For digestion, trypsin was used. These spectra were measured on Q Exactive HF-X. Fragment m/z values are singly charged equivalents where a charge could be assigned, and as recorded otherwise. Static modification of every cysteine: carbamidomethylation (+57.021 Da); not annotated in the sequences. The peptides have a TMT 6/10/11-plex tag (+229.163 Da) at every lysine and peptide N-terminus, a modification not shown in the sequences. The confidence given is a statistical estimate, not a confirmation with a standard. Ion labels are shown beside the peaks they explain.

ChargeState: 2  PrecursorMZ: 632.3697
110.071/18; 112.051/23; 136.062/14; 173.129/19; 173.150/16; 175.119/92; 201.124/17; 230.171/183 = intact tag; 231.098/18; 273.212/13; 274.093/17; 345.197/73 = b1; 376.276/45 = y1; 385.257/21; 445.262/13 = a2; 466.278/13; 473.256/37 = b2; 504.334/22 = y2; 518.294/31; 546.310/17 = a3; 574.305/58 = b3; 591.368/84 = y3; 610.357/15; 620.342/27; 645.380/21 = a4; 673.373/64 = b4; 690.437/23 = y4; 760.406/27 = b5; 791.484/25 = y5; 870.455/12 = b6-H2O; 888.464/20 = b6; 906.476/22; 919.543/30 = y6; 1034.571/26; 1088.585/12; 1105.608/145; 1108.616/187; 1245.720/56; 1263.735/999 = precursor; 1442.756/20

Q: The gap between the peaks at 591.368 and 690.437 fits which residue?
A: The residue mass of valine (V) is 99.068, which matches the gap of 99.069.

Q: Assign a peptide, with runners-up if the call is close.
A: DQTVSQK [99%]

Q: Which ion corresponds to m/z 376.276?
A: Ion y1 is the peak at m/z 376.276: the last residue (K), charge 1+.

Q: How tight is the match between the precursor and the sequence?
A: Calc. m/z 632.3691, error +1.0 ppm.